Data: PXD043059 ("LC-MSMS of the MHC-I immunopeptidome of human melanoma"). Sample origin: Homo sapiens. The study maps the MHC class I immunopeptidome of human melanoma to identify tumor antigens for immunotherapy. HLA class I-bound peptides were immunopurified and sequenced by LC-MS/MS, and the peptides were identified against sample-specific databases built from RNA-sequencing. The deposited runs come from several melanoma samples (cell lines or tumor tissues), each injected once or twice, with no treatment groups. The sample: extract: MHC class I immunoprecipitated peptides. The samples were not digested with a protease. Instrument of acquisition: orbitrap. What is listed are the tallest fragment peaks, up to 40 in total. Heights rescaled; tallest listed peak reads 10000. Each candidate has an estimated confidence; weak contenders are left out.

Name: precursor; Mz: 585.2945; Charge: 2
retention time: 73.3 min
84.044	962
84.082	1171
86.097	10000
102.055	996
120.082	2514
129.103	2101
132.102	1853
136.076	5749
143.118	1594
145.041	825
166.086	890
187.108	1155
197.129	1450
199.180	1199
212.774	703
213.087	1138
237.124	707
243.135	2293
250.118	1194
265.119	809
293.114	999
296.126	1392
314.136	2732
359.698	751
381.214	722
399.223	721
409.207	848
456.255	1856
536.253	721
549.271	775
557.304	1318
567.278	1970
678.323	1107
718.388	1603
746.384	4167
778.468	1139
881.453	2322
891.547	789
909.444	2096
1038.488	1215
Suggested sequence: TYRDPLYEI
Confidence in the match: very likely, 90%
Next best: none in contention
Mods: none | Chemical formula: C54H80N12O17 | Calculated monoisotopic mass: 1168.5764 Da | Precursor mass error: -1.7 ppm | Matched intensity: 55% | Cleavages seen: 5 of 8 | Protein: Activity-dependent neuroprotector homeobox protein (ADNP, Q9H2P0) | Position in protein: 171-179 | Taxon: Homo sapiens | Order not shown by the fragments: T1-Y2, R3-D4, P5-L6
What each peak is: immonium E-H2O at 84.044 | immonium L/I at 86.097 | immonium E at 102.055 | y1 at 132.102 | immonium Y at 136.076 | internal-DP at 213.087 | a2 at 237.124 | y2-H2O at 243.135 | b2 at 265.119 | internal-YE at 293.114 | b4 at 536.253 | a6 at 718.388 | b6 at 746.384 | a7 at 881.453 | b7 at 909.444 | b8 at 1038.488